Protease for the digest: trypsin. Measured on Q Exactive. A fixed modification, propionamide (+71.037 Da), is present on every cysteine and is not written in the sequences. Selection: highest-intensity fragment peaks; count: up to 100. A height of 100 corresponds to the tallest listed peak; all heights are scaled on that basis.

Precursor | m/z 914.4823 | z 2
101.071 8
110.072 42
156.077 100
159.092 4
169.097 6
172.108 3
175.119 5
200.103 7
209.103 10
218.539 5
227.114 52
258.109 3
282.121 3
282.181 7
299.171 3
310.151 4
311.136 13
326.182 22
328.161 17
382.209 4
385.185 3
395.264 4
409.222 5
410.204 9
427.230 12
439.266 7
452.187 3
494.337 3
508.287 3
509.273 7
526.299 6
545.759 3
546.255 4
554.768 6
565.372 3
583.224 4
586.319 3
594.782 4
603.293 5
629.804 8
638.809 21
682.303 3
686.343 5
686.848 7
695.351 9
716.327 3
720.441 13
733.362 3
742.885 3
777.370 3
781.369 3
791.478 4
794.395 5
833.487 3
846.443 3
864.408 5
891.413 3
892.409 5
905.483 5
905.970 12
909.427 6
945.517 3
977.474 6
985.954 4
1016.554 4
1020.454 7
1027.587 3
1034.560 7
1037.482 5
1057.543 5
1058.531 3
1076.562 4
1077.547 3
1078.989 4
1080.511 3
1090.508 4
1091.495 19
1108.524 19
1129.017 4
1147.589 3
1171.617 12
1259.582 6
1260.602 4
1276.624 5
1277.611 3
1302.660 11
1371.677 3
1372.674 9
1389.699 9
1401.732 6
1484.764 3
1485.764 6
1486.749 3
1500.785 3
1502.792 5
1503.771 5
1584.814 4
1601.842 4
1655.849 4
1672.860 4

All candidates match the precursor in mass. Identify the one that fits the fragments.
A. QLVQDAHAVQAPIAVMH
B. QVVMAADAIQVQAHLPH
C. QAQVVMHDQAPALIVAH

C.

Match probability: 0.99
Fragment assignments: a1 101.071; immonium H 110.072; y1 156.077; AP internal 169.097; a2 172.108; b2 200.103; y2-H2O 209.103; y2 227.114; PAL internal 282.181; AQV internal 299.171; b3-H2O 310.151; b3-NH3 311.136; y3 326.182; b3 328.161; PALI internal 395.264; b4-H2O 409.222; b4-NH3 410.204; b4 427.230; y4 439.266; HDQA internal 452.187; PALIV internal 494.337; b5-H2O 508.287; b5-NH3 509.273; b5 526.299; b10-H2O^2 545.759; b10-NH3^2 546.255; b10^2 554.768; PALIVA internal 565.372; y11^2 586.319; b11-NH3^2 594.782; b11^2 603.293; b12-H2O^2 629.804; b12^2 638.809; b13-H2O^2 686.343; b13-NH3^2 686.848; b13^2 695.351; y7 720.441; b14-H2O^2 742.885; b7-NH3 777.370; y8 791.478; b7 794.395; b8-H2O 891.413; b8-NH3 892.409; precursor-H2O^2 905.483; precursor-NH3^2 905.970; b8 909.427; y10-H2O 1016.554; b9-NH3 1020.454; y10 1034.560; b9 1037.482; b10-H2O 1090.508; b10-NH3 1091.495; b10 1108.524; y11 1171.617; b12-NH3 1259.582; b12 1276.624; y12 1302.660; b13-H2O 1371.677; b13-NH3 1372.674; b13 1389.699; y13 1401.732; b14-H2O 1484.764; b14-NH3 1485.764; y14 1500.785; b14 1502.792; b15-NH3 1584.814; b15 1601.842; b16-NH3 1655.849